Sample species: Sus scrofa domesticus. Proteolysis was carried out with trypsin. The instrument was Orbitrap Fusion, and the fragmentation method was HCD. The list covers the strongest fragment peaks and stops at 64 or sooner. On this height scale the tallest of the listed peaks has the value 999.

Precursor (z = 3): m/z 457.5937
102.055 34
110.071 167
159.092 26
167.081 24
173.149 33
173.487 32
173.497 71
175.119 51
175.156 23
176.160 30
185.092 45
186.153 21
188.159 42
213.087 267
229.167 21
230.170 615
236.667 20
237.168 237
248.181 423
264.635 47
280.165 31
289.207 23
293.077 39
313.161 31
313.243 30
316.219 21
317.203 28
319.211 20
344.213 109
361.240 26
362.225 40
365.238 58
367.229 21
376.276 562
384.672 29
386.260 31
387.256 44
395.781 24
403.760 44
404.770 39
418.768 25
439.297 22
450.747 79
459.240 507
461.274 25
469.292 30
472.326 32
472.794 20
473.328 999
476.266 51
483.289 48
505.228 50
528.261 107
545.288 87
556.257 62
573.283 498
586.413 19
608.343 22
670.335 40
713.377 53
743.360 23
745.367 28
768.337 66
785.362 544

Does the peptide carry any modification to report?
Yes, modified as follows: a TMT 6/10/11-plex tag on the N-terminus and a TMT 6/10/11-plex tag on K8.

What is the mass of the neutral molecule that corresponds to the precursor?
Evaluating 3 × (m/z − 1.00728) gives 1369.759 Da.

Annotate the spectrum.
mz,ion
376.276,y1 +K(+229.16)
473.328,y2 +P
237.168,y2++
586.413,y3 +I
344.213,b1 +(+229.16)-N
459.240,b2 +D
573.283,b3 +N
670.335,b4 +P
785.362,b5 +D
556.257,b3-NH3
768.337,b5-NH3
316.219,a1
545.288,a3
185.092,int PD-CO
213.087,int PD
230.170,whole tag

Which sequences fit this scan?
(+229.16)-NDNPDIPK(+229.16)
Confidence: firm, 99%

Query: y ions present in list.
y1, y2 and y3.